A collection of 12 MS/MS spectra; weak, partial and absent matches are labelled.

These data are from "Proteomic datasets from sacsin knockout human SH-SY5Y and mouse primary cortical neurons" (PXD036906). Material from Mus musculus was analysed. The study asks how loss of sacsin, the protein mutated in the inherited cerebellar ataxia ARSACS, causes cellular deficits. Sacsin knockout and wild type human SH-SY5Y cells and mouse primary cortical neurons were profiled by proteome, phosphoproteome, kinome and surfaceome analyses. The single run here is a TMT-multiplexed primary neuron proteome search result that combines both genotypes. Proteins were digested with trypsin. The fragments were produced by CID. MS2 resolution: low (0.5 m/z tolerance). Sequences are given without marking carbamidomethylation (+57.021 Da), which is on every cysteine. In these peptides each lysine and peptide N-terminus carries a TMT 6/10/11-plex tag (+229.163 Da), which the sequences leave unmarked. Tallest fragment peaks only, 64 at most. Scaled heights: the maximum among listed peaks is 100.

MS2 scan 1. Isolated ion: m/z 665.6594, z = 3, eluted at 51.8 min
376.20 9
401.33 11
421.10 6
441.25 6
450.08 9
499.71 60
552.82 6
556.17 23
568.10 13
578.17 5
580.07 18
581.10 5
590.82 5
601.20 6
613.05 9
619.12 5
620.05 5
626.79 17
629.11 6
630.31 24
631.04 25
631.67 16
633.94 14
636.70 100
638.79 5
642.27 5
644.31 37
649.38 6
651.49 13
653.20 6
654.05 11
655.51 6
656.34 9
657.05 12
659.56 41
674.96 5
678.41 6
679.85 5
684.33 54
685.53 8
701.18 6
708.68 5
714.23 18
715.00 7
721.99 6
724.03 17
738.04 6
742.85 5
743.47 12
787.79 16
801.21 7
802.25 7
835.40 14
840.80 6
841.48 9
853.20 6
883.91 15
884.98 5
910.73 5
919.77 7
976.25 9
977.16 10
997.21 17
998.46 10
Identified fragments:
421.10 → y3 +MDR
568.10 → y4 +M[Oxidation]
724.03 → y6 +GV
997.21 → y8 +LC
613.05 → y10^2 +QV
684.33 → b5
636.70 → b10^2
714.23 → b12^2 +GV
787.79 → b13^2 +M[Oxidation]
910.73 → b15^2 +MD
499.71 → b8^2 or y8^2
556.17 → b4 or b9^2
659.56 → precursor-H2O^3
Proposed sequence: TAGPQSQVLCGVM[Oxidation]MDR
Confidence in the match: strong
Runners-up: TAGPQSQVLCGVMM[Oxidation]DR (very weak)
The fragments leave the site open.
Bonds covered: 7 of 15

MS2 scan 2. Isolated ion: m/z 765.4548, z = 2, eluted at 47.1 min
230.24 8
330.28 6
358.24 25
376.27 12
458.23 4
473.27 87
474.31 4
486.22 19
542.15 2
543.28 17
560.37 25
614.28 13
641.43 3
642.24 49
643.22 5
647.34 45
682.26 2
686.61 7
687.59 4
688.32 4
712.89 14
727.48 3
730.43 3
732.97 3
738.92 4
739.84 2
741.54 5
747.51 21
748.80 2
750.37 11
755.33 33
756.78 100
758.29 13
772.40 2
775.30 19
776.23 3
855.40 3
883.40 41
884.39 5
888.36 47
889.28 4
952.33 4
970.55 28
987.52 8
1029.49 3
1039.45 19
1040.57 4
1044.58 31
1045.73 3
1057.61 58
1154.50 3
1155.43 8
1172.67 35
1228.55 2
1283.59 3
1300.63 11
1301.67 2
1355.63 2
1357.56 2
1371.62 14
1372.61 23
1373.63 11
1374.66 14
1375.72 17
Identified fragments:
376.27 → y1 +K
473.27 → y2 +P
560.37 → y3 +S
647.34 → y4 +S
775.30 → y5 +Q
888.36 → y6 +L
987.52 → y7 +V
1044.58 → y8 +G
1172.67 → y9 +Q
358.24 → b1 +Q
486.22 → b2 +Q
543.28 → b3 +G
642.24 → b4 +V
755.33 → b5 +L
883.40 → b6 +Q
970.55 → b7 +S
1057.61 → b8 +S
758.29 → y5-NH3
1039.45 → b8-H2O
330.28 → a1
458.23 → a2
614.28 → a4
727.48 → a5
855.40 → a6
1029.49 → a8
756.78 → precursor-H2O^2
474.31 → y2 M+1
643.22 → b4 M+1
776.23 → y5 M+1
884.39 → b6 M+1
889.28 → y6 M+1
1045.73 → y8 M+1
Proposed sequence: QQGVLQSSPK
Confidence in the match: very strong
Runners-up: nothing close
Bonds covered: 9 of 9

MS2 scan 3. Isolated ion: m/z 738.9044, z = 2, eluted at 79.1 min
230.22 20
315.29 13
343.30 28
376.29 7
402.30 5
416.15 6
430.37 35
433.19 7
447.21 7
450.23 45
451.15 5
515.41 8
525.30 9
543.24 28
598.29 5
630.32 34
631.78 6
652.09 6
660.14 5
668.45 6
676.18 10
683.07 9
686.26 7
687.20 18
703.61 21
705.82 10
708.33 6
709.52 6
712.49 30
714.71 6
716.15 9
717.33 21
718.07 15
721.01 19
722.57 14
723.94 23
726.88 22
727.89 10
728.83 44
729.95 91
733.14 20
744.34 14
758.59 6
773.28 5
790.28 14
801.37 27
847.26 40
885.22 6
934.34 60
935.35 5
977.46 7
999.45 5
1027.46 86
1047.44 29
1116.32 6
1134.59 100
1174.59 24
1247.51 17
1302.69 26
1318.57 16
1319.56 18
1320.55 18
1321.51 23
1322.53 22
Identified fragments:
450.23 → y3 +FQR
676.18 → y5 +PE
733.14 → y6 +G
790.28 → y7 +G
847.26 → y8 +G
934.34 → y9 +S
1047.44 → y10 +L
1134.59 → y11 +S
343.30 → b1 +L
430.37 → b2 +S
543.24 → b3 +L
630.32 → b4 +S
687.20 → b5 +G
744.34 → b6 +G
801.37 → b7 +G
1027.46 → b9 +PE
1174.59 → b10 +F
1302.69 → b11 +Q
433.19 → y3-NH3
525.30 → b3-H2O
315.29 → a1
402.30 → a2
999.45 → a9
729.95 → precursor-H2O^2
451.15 → y3 M+1
935.35 → y9 M+1
Proposed sequence: LSLSGGGPEFQR
Confidence in the match: very strong
Runners-up: nothing close
Bonds covered: 10 of 11

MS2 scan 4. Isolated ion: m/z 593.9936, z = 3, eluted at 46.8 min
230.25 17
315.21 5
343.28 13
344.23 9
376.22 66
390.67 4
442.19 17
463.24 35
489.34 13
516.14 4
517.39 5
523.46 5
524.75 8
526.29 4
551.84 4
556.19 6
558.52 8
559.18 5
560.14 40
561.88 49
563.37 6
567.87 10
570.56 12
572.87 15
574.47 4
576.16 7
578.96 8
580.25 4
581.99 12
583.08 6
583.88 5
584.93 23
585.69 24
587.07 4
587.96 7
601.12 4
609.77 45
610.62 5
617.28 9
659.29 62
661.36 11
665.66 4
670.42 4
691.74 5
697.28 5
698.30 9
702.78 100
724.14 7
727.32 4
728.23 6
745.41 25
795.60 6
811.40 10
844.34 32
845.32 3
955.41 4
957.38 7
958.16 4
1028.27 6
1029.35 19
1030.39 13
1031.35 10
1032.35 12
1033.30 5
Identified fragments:
376.22 → y1 +K
463.24 → y2 +S
661.36 → y4 +VV
617.28 → y10^2
524.75 → b8^2
560.14 → b9^2 +A
609.77 → b10^2 +V
659.29 → b11^2 +V
702.78 → b12^2 +S
Proposed sequence: SACDTGNLAVVSK
Confidence in the match: very strong
Runners-up: nothing close
Bonds covered: 6 of 12

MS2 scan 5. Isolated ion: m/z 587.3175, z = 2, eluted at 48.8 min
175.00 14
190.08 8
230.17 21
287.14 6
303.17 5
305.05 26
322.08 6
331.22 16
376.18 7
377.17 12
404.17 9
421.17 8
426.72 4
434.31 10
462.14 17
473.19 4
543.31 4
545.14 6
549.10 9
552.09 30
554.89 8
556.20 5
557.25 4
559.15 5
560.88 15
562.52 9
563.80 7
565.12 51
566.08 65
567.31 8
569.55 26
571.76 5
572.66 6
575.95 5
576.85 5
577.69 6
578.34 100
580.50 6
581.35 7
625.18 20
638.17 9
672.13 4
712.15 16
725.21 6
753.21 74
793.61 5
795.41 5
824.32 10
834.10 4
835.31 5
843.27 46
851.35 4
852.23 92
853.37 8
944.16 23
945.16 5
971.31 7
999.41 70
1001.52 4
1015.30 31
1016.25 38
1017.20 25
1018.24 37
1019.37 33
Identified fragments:
175.00 → y1 +R
322.08 → y2 +F
421.17 → y3 +V
549.10 → y4 +Q
712.15 → y5 +Y
843.27 → y6 +M
331.22 → b1 +T
462.14 → b2 +M
625.18 → b3 +Y
753.21 → b4 +Q
852.23 → b5 +V
999.41 → b6 +F
305.05 → y2-NH3
404.17 → y3-NH3
835.31 → b5-NH3
303.17 → a1
824.32 → a5
578.34 → precursor-H2O^2
853.37 → b5 M+1
Proposed sequence: TMYQVFR
Confidence in the match: very strong
Runners-up: nothing close
Bonds covered: 6 of 6

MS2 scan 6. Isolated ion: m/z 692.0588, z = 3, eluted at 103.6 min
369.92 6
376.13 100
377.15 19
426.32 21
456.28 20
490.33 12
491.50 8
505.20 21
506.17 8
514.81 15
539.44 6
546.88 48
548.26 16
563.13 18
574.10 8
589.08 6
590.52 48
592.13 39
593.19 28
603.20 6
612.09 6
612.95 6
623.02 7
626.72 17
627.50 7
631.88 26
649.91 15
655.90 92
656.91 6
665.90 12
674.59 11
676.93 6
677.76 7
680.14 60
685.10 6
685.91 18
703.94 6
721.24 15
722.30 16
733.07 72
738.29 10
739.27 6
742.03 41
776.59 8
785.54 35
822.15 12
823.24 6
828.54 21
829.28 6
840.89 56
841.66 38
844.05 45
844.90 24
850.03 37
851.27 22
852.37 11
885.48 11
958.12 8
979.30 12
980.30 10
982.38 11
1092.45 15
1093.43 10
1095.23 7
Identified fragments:
376.13 → y1 +K
505.20 → y2 +E
592.13 → y3 +S
721.24 → y4 +E
822.15 → y5 +T
982.38 → y6 +C
1095.23 → y7 +I
548.26 → y7^2
612.09 → y8^2 +Q
456.28 → b2 +LI
738.29 → b5 +PNA
979.30 → b7 +IQ
490.33 → b7^2
1092.45 → b8 +I
546.88 → b8^2
626.72 → b9^2 +C
742.03 → b11^2 +TE
785.54 → b12^2 +S
850.03 → b13^2 +E
603.20 → y8-H2O^2
733.07 → b11-H2O^2
840.89 → b13-H2O^2
377.15 → y1 M+1
506.17 → y2 M+1
739.27 → b5 M+1
823.24 → y5 M+1
1093.43 → b8 M+1
Proposed sequence: LIPNAIQICTESEK
Confidence in the match: very strong
Runners-up: nothing close
Bonds covered: 10 of 13

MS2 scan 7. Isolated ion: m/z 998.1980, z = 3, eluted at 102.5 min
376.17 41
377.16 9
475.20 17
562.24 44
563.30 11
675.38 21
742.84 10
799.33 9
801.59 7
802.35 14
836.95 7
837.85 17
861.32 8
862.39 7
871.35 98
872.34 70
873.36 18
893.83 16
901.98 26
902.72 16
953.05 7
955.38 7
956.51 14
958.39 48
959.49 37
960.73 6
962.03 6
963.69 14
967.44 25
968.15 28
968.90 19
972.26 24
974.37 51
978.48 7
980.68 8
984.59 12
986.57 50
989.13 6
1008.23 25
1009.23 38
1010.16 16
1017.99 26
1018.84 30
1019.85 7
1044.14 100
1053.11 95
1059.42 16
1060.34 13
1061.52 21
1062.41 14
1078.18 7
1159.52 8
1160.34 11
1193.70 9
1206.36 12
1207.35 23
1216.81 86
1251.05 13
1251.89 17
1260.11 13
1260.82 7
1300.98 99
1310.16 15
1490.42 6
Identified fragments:
376.17 → y1 +K
475.20 → y2 +V
562.24 → y3 +S
675.38 → y4 +I
871.35 → y6 +PV
958.39 → y7 +S
1059.42 → y8 +T
893.83 → y14^2
861.32 → b6
1008.23 → b7 +M[Oxidation]
1206.36 → b9 +PT
802.35 → b12^2 +PWL
837.85 → b13^2 +A
901.98 → b14^2 +E
967.44 → b15^2 +M
1017.99 → b16^2 +T
1061.52 → b17^2 +S
1159.52 → b19^2 +PV
1260.11 → b21^2 +IS
377.16 → y1 M+1
563.30 → y3 M+1
872.34 → y6 M+1
959.49 → y7 M+1
1060.34 → y8 M+1
Proposed sequence: LSDSQTM[Oxidation]PTPWLAEMTSPVISVK
Confidence in the match: moderate
Runners-up: LSDSQTMPTPWLAEM[Oxidation]TSPVISVK (very weak)
The fragments leave the site open.

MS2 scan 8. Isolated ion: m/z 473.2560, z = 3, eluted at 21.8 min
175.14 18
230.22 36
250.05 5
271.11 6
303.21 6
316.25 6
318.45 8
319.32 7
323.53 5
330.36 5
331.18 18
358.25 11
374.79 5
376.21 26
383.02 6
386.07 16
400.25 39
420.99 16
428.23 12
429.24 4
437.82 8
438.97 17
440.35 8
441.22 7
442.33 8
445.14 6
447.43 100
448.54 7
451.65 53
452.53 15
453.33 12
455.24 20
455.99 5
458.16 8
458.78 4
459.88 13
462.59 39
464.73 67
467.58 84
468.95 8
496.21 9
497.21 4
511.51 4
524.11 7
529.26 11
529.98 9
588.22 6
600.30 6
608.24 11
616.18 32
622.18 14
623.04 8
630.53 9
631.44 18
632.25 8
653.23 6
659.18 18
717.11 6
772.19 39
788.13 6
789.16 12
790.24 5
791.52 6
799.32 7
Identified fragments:
175.14 → y1 +R
524.11 → y3 +YW
653.23 → y4 +E
529.26 → b6^2
622.18 → b7^2 +W
438.97 → b5-H2O^2
358.25 → a1
467.58 → precursor-H2O^3
Proposed sequence: RLHEEYWR
Confidence in the match: very strong
Runners-up: nothing close
Bonds covered: 4 of 7

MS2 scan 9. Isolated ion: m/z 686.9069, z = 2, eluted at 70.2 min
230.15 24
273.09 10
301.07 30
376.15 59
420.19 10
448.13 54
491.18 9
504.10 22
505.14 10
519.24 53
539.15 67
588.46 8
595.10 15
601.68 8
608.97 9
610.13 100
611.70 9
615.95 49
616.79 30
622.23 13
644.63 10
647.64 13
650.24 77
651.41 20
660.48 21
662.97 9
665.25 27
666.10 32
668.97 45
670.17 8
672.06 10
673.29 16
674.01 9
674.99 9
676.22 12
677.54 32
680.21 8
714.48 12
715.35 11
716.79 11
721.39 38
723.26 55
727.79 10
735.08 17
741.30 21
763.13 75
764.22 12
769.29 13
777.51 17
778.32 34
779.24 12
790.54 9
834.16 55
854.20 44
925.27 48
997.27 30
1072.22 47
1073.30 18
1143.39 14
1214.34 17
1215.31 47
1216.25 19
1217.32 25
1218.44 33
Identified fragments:
376.15 → y1 +K
539.15 → y2 +Y
610.13 → y3 +A
723.26 → y4 +I
854.20 → y5 +M
925.27 → y6 +A
1072.22 → y7 +F
301.07 → b1 +A
448.13 → b2 +F
519.24 → b3 +A
650.24 → b4 +M
763.13 → b5 +I
834.16 → b6 +A
997.27 → b7 +Y
273.09 → a1
420.19 → a2
491.18 → a3
677.54 → precursor-H2O^2
651.41 → b4 M+1
764.22 → b5 M+1
1073.30 → y7 M+1
Proposed sequence: AFAMIAYK
Confidence in the match: very strong
Runners-up: nothing close
Bonds covered: 7 of 7

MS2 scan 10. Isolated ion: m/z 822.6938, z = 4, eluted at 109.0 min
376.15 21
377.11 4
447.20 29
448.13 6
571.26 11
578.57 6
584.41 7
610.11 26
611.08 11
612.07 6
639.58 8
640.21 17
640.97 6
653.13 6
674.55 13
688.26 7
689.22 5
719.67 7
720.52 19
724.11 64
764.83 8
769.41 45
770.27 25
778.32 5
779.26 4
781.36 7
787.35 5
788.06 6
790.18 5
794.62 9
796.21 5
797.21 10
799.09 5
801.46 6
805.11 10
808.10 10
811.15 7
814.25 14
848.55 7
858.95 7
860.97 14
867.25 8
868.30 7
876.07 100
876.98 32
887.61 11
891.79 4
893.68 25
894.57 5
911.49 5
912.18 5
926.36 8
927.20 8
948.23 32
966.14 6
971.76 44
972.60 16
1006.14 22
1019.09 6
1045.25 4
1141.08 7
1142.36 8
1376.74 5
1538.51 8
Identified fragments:
376.15 → y1 +K
447.20 → y2 +A
610.11 → y3 +Y
876.07 → y15^2
724.11 → b4
781.36 → b5 +G
769.41 → b12^2
448.13 → y2 M+1
611.08 → y3 M+1
Proposed sequence: FISFGSPVDVCVPTGNFGNVLAAVYAK
Confidence in the match: strong
Runners-up: nothing close
Bonds covered: 6 of 26

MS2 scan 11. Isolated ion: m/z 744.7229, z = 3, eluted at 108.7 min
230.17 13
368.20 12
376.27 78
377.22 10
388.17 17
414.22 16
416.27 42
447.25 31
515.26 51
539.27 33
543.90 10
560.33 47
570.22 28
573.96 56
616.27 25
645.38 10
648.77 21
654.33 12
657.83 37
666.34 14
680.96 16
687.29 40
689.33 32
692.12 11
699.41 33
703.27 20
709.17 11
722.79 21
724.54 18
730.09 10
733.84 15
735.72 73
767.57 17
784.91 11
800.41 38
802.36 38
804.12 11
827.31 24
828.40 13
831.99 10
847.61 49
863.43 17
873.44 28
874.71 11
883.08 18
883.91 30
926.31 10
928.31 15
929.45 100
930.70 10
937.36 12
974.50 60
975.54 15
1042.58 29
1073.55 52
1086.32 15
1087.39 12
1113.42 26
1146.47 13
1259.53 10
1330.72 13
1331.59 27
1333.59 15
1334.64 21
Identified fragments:
376.27 → y1 +K
539.27 → y2 +Y
699.41 → y3 +C
827.31 → y4 +Q
414.22 → y4^2
926.31 → y5 +V
1086.32 → y6 +C
543.90 → y6^2
657.83 → y8^2 +QV
1146.47 → b8
573.96 → b8^2
654.33 → b9^2 +C
703.27 → b10^2 +V
767.57 → b11^2 +Q
847.61 → b12^2 +C
929.45 → b13^2 +Y
560.33 → b3-H2O
515.26 → b7-H2O^2
828.40 → y4 M+1
1087.39 → y6 M+1
Proposed sequence: FSNILDQVCVQCYK
Confidence in the match: very strong
Runners-up: nothing close
Bonds covered: 7 of 13

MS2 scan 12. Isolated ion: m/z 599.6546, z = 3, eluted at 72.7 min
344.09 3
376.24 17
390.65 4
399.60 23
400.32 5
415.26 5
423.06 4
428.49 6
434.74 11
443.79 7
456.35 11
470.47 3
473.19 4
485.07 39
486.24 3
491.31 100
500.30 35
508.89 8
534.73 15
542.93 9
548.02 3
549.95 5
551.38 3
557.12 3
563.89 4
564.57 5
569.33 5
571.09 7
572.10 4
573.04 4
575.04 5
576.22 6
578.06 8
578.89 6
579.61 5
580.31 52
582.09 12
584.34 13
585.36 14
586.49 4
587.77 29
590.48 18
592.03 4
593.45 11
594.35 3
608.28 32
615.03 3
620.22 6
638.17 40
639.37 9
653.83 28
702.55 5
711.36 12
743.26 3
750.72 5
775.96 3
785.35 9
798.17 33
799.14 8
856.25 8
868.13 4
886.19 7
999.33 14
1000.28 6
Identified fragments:
376.24 → y1 +K
491.31 → y2 +D
638.17 → y3 +F
798.17 → y4 +C
399.60 → y4^2
569.33 → b3 +EPL
785.35 → b5 +DT
999.33 → b7 +TL
500.30 → b7^2
580.31 → b8^2 +C
653.83 → b9^2 +F
473.19 → y2-H2O
434.74 → b6-H2O^2
456.35 → y5^2 or b2
799.14 → y4 M+1
1000.28 → b7 M+1
Proposed sequence: EPLDTTLCFDK
Confidence in the match: very strong
Runners-up: nothing close
Bonds covered: 6 of 10